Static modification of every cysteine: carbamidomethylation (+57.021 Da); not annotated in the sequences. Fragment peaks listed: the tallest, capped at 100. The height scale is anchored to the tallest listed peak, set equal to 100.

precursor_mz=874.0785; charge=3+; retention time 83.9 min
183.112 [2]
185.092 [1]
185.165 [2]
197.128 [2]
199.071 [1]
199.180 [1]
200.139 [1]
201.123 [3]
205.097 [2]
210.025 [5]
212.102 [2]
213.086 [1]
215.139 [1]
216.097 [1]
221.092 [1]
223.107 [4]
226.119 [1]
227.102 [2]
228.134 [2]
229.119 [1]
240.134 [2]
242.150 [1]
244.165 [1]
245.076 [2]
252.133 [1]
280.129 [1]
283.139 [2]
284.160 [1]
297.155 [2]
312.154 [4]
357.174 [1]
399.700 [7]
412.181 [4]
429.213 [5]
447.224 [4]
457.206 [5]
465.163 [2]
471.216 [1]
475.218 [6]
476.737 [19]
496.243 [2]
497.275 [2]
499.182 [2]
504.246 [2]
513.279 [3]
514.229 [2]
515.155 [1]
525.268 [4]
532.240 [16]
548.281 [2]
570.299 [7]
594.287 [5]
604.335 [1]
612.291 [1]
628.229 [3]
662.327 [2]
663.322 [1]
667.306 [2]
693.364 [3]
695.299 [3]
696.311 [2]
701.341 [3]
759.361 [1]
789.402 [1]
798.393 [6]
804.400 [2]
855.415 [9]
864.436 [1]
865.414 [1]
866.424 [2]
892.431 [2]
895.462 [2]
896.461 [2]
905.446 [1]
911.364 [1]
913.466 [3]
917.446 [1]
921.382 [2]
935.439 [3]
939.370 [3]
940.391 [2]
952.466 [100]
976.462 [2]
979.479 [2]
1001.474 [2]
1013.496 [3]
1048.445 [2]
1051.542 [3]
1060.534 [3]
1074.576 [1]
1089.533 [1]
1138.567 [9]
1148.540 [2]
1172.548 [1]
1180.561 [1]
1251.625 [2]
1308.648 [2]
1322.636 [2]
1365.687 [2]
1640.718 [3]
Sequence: [Gln->pyro-Glu]-QLSYGYDEKSTGGISVPGPMGPSGPR
How sure: highly likely
Elemental formula: C114H174N30O39S; Cleavages seen: 14 of 25; Species: Homo sapiens; Measured neutral mass: 2619.214 Da
Fragment ions: 183.112: internal-LS-H2O | 185.092: internal-PS | 197.128: a2 | 201.123: internal-LS | 216.097: internal-TGG | 221.092: internal-YG | 228.134: internal-GGI | 245.076: internal-DE | 252.133: internal-PGP | 284.160: a3 | 312.154: b3 | 399.700: y8(2+) | 447.224: a4 | 457.206: b4-H2O | 465.163: internal-GYDE | 475.218: b4 | 476.737: y10(2+) | 499.182: internal-YGYD | 504.246: a5 | 513.279: y5 | 514.229: b5-H2O | 532.240: b5 | 570.299: y6 | 667.306: a6 | 695.299: b6 | 701.341: y7 | 798.393: y8 | 855.415: y9 | 935.439: y10-NH3 | 939.370: b8 | 952.466: y10 | 1051.542: y11 | 1138.567: y12 | 1365.687: y15

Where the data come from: Origin (species): Homo sapiens. Sample details: material: lung tissue; clinical group: lung adenocarcinoma tumor; method: nanoLC-MS/MS, Q Exactive Plus, data-dependent, label-free. The experiment used HCD for fragmentation.